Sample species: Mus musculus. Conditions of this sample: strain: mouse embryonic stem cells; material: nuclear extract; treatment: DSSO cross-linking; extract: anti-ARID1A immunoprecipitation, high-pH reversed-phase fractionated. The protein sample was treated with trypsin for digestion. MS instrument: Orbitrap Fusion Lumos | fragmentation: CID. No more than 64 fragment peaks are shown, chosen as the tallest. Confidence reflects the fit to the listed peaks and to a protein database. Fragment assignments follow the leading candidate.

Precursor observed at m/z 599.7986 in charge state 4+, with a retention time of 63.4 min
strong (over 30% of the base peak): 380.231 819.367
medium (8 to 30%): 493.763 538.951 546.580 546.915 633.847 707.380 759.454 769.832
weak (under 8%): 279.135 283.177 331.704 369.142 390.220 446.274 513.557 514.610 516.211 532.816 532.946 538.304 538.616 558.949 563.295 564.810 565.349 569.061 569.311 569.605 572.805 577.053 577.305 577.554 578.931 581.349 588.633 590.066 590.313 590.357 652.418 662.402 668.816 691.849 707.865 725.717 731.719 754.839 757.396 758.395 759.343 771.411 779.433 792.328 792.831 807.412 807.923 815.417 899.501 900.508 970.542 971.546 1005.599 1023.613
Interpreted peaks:
565.349	y(5)
283.177	y(5) 2+
662.402	y(6)
331.704	y(6) 2+
759.454	y(7)
380.231	y(7) 2+
769.832	b(12) 2+
513.557	b(12) 3+
819.367	b(13) 2+
546.580	b(13) 3+
578.931	b(14) 3+
546.915	b(13) 3+ M+1
Suggested sequence: DRDRDLYTDSDWVPPPPPVR
P(correct): 0.60
Other possibilities: n/a
Observed mass: 2395.165 Da